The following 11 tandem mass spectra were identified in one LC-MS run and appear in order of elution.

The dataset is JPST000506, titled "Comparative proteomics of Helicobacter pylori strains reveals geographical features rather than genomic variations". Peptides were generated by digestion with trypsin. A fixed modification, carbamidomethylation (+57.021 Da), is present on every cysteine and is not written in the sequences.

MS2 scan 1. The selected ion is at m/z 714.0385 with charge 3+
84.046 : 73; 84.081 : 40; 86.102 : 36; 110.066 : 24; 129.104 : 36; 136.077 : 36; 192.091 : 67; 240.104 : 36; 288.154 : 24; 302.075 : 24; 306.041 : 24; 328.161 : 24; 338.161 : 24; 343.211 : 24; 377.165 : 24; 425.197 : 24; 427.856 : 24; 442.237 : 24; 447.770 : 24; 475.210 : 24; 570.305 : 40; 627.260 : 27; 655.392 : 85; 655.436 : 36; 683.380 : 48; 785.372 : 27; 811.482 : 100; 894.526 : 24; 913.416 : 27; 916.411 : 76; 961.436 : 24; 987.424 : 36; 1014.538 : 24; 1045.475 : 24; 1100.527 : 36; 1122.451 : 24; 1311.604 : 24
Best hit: DRVAQIKTQIASTTSDYDK 90%
PTMs: none
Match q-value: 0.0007
Measured neutral mass: 2139.094 Da
Order not shown by the fragments: D1-A4, T8-Q9, A11-T14, S15-D16, Y17-K19
Marked peaks: y3 (425.197), y5 (627.260), y9 (987.424), y10 (1100.527), b4 (442.237), b5 (570.305), b6 (683.380), b7 (811.482), y12-H2O (1311.604), b8-H2O (894.526), b8-H2O++ (447.770), a3 (343.211), STTS internal (377.165), Imm-K-NH3 (84.081), Imm-Y (136.077)

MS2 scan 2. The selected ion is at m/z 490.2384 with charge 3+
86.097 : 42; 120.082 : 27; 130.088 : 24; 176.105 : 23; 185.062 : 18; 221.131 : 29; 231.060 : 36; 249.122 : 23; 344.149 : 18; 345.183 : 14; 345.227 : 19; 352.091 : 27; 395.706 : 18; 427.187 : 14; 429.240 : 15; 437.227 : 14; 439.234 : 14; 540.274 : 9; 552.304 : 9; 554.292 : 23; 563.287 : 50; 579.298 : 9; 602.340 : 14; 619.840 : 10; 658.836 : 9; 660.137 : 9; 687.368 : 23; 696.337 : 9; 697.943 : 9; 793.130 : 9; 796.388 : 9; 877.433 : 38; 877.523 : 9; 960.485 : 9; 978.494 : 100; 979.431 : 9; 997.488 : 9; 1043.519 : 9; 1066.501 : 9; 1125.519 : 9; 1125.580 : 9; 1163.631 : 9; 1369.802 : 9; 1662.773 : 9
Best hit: DDIFTSTHIYEK 99%
PTMs: none
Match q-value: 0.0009
Measured neutral mass: 1467.693 Da
Order not shown by the fragments: I9-K12
Marked peaks: y4 (552.304), y5++ (345.183), y6++ (395.706), y7 (877.433), y8 (978.494), y9++ (563.287), b2 (231.060), b3 (344.149), y1-NH3 (130.088), y8-H2O (960.485), FT internal (249.122), Imm-L/I (86.097), Imm-F (120.082)

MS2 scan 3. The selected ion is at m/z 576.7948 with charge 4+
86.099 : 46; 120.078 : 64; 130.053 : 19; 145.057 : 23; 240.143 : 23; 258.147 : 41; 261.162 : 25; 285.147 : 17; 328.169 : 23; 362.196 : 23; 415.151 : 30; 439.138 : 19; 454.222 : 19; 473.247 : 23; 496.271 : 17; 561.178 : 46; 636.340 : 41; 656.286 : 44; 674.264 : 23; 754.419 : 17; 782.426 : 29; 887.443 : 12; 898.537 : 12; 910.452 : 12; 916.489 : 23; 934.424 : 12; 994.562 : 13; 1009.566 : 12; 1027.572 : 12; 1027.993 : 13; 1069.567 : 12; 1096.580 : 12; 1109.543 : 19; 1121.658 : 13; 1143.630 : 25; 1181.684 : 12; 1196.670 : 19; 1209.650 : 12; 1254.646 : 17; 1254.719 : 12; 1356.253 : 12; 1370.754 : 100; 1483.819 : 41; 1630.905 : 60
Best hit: DGDSGEIFIVQARPETVQSQK 90%
PTMs: none
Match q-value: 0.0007
Measured neutral mass: 2303.150 Da
Order not shown by the fragments: D1-E6, A12-R13, P14-Q18, S19-K21
Marked peaks: y3 (362.196), y8 (916.489), y10 (1143.630), y11++ (636.340), y12 (1370.754), y13 (1483.819), y14 (1630.905), b6 (561.178), b7 (674.264), b9 (934.424), y2-NH3 (258.147), y4-NH3 (473.247), y11-NH3 (1254.646), IF internal (261.162), Imm-L/I (86.099), Imm-F (120.078)

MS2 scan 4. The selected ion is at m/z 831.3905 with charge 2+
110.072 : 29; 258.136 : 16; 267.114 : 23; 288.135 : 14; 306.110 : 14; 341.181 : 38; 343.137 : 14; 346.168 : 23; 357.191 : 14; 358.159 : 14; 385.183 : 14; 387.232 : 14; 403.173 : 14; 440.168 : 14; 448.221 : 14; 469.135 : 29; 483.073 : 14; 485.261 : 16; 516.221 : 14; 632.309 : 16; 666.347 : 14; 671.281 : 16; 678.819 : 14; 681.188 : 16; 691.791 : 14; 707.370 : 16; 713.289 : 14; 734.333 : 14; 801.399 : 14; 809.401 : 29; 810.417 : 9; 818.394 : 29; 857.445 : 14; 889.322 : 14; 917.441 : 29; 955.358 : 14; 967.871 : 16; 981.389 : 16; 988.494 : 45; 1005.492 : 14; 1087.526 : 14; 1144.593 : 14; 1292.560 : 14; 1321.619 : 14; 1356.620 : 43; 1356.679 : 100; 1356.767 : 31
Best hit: M[Oxidation]SAPDGVAVWVNEDR 90%
PTMs: oxidation on M1
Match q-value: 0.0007
Measured neutral mass: 1660.766 Da
Order not shown by the fragments: M1-A3, G6-V7, V11-R15
Marked peaks: y5 (632.309), y6 (818.394), y7 (917.441), y8 (988.494), y10 (1144.593), y12 (1356.679), y12++ (678.819), b3 (306.110), b4 (403.173), y4-NH3 (516.221)

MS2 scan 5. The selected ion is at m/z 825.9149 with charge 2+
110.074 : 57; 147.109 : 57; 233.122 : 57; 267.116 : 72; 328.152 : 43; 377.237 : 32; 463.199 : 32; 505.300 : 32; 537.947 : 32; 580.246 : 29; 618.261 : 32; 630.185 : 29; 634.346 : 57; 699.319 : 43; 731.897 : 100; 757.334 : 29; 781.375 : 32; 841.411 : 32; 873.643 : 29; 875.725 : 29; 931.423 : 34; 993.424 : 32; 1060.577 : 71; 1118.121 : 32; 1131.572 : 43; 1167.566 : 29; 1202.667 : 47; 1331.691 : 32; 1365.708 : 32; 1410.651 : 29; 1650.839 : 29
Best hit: STPYAAQQAVESALSK 90%
PTMs: none
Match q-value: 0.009
Measured neutral mass: 1649.815 Da
Order not shown by the fragments: S1-P3, Y4-A6, Q7-V10, S12-K16
Marked peaks: y5 (505.300), y6 (634.346), y10 (1060.577), y13 (1365.708), parent (1650.839)

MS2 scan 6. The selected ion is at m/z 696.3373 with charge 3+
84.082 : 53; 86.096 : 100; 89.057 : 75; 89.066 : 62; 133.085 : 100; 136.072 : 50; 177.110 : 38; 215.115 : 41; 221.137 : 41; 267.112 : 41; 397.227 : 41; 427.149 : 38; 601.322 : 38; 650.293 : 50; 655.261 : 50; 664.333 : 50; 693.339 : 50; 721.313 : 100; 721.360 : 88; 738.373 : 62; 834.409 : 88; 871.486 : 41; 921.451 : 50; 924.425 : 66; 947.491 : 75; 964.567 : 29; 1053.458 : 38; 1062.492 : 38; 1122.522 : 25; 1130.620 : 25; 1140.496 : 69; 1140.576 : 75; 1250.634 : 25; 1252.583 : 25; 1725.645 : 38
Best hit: RNDTYALISEDAEEVYAK 90%
PTMs: none
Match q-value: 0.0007
Measured neutral mass: 2085.990 Da
Order not shown by the fragments: R1-Y5, D11-A12, E13-K18
Marked peaks: y6 (738.373), y8 (924.425), y9 (1053.458), y10 (1140.496), b5 (650.293), b6 (721.313), b7 (834.409), b8 (947.491), Imm-L/I (86.096), Imm-Y (136.072)

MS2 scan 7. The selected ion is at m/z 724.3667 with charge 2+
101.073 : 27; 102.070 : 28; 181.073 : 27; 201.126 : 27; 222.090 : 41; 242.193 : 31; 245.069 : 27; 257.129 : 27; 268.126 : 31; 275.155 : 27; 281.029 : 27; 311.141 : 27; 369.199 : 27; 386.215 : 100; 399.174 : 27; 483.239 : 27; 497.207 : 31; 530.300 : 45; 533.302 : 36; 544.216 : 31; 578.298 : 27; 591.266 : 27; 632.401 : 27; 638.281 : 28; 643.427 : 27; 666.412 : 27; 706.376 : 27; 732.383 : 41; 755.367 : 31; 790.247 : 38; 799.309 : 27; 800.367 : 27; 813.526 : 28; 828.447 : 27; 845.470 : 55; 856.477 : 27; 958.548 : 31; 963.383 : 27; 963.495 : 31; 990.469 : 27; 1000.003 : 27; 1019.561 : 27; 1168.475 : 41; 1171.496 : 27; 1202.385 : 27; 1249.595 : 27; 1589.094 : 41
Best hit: DESSAILQAFPNR 90%
PTMs: none
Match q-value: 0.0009
Measured neutral mass: 1446.719 Da
Order not shown by the fragments: D1-A5, Q8-F10, P11-R13
Marked peaks: y3 (386.215), y6 (732.383), y7 (845.470), y8 (958.548), y7-NH3 (828.447)

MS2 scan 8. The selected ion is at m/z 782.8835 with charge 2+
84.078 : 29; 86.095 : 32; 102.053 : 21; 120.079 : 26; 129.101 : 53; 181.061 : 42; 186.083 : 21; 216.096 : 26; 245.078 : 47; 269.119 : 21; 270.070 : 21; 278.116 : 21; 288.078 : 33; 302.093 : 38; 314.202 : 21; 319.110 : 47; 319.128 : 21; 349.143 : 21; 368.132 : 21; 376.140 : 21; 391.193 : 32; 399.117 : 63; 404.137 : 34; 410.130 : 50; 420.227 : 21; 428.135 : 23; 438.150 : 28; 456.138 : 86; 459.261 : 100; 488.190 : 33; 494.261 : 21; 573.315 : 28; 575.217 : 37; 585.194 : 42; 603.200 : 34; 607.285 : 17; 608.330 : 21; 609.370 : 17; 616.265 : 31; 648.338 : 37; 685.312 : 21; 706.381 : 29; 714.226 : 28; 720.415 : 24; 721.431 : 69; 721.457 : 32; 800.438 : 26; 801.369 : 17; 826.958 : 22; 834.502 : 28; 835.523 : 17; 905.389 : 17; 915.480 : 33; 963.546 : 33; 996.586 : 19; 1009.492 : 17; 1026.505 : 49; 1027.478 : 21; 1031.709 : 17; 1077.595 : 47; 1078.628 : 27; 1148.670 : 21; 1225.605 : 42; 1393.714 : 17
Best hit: DGDEANEIIYNLAK 90%
PTMs: none
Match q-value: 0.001
Measured neutral mass: 1563.752 Da
Order not shown by the fragments: D1-D3, E4-A5, Y10-K14
Marked peaks: y5 (608.330), y6 (721.431), y7 (834.502), y8 (963.546), y9 (1077.595), b3 (288.078), y1-H2O (129.101), y3-NH3 (314.202), b3-H2O (270.070), b4-H2O (399.117), b7-NH3 (714.226), Imm-L/I (86.095), Imm-E (102.053)

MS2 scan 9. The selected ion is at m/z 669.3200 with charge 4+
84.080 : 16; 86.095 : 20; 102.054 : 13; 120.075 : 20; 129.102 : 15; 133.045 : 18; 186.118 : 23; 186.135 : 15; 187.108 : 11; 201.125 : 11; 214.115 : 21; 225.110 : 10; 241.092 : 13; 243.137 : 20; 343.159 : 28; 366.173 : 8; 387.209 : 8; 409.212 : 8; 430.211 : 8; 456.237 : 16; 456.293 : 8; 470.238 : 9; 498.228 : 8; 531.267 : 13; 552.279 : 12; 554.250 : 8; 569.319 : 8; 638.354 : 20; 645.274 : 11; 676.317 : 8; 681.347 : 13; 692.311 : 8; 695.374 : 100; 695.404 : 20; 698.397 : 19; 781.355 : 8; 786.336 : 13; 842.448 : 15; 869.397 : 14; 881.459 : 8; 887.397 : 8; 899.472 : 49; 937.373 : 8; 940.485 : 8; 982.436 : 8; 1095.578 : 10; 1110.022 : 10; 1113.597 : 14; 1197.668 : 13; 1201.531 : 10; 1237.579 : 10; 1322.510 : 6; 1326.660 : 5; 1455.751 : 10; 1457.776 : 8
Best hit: NVELIELEKEEECCGFGGTFSVK 90%
PTMs: only the fixed ones
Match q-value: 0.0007
Measured neutral mass: 2673.251 Da
Order not shown by the fragments: N1-V2, E6-E8, K9-E11, E12-C14, G18-K23
Marked peaks: y6 (638.354), y7 (695.374), y8 (842.448), y9 (899.472), y19++ (1110.022), b2 (214.115), b3 (343.159), b4 (456.237), b5 (569.319), b8 (940.485), b11 (1326.660), y1-H2O (129.102), y9-H2O (881.459), y11-H2O (1201.531), b6-NH3 (681.347), SV internal (187.108), Imm-K-NH3 (84.080), Imm-L/I (86.095), Imm-E (102.054)

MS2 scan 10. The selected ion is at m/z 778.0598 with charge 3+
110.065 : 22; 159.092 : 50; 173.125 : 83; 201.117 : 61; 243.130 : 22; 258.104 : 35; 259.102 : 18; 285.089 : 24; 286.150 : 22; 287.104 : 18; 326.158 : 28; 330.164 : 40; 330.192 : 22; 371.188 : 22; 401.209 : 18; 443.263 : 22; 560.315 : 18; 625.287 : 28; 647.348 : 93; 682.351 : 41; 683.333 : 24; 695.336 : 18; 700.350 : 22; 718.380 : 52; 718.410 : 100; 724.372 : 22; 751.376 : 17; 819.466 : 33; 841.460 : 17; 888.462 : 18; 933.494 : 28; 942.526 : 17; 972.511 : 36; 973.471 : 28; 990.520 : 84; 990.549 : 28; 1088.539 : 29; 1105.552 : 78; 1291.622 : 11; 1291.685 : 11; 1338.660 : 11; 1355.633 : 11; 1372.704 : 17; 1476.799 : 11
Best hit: SIELQEIEVWDGNTASSNALR 90%
PTMs: none
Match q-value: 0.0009
Measured neutral mass: 2331.158 Da
Order not shown by the fragments: S1-E3, L4-E6, I7-V9, W10-T14, S17-R21
Marked peaks: y5 (560.315), y6 (647.348), y7 (718.380), y12 (1291.622), b3 (330.164), b6 (700.350), y8-H2O++ (401.209), y10-NH3 (973.471), b6-H2O (682.351), b6-NH3 (683.333), a2 (173.125), Imm-W (159.092)

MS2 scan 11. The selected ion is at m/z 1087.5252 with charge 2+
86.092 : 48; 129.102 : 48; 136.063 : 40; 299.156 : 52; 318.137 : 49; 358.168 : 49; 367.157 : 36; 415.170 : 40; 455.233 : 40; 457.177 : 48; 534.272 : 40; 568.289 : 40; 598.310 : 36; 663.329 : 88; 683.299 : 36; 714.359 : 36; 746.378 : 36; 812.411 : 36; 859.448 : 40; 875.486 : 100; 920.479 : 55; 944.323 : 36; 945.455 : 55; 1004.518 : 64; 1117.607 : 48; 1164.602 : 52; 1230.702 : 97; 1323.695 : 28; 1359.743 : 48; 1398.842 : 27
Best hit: [Gln->pyro-Glu]-QDMVDDQELLELVEMEVR 90%
PTMs: cyclisation to pyroglutamate on the N-terminus
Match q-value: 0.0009
Measured neutral mass: 2173.036 Da
Order not shown by the fragments: Q1-V4, D5-Q7, L12-V13, M15-R18
Marked peaks: y4 (534.272), y5 (663.329), y7 (875.486), y8 (1004.518), y9 (1117.607), y10 (1230.702), y11 (1359.743), b4 (457.177), b8 (944.323)